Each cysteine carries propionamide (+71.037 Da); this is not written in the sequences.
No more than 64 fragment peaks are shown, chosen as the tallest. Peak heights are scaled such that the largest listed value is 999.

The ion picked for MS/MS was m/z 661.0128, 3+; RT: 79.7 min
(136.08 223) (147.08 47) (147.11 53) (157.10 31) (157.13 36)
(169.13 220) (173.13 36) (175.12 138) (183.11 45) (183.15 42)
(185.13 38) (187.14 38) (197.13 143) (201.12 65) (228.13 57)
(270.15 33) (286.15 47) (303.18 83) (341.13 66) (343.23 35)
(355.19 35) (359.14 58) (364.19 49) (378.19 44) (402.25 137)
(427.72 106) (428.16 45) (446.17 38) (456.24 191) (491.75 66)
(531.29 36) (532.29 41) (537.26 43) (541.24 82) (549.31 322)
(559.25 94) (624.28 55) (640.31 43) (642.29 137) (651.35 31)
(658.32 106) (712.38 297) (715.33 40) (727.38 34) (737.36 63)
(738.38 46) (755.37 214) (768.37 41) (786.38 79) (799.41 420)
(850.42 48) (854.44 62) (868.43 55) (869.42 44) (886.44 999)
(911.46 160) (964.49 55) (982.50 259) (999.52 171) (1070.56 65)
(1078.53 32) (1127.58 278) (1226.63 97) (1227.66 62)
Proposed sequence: PVPSCSIVGAISSYFVQR
Match probability: 99%
Calculated mass: 1980.0139 Da
Error: +1.4 ppm
Matched intensity: 78%
Bonds covered: 13 of 17
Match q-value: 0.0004
Source protein: Xylulose kinase (XYLB, Q3SYZ6)
Precursor neutral mass: 1980.017 Da
Order not fixed by the main ion series: P1-V2, P3-S6
Matched peaks:
136.08  Y immonium
157.10  int(VG)
157.13  int(AI-28)
169.13  a2
173.13  int(SI-28)
175.12  y1
183.11  int(SI-18)
185.13  int(AI)
197.13  b2
201.12  int(SI)
228.13  int(VQ)
286.15  y2-17
303.18  y2
341.13  int(PSC-18)
359.14  int(PSC)
402.25  y3
446.17  int(PSCS)
491.75  y8-17^2+
549.31  y4
559.25  int(PSCSI)
624.28  b6-18
642.29  b6
658.32  int(PSCSIV)
712.38  y5
727.38  a7
737.36  b7-18
755.37  b7
799.41  y6
854.44  b8
868.43  y7-18
886.44  y7
911.46  b9
964.49  b10-18
982.50  b10
999.52  y8
1070.56  y9
1127.58  y10

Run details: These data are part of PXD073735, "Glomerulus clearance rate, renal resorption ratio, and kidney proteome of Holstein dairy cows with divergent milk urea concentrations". Sample species: Bos taurus. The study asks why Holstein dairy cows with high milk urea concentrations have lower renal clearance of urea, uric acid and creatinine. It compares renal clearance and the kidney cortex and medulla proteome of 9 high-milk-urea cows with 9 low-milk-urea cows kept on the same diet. The sample: strain: German Holstein; material: kidney cortex and medulla; medium: total mixed ration, 15% crude protein. Protein cleavage by trypsin. Instrument = Q Exactive HF.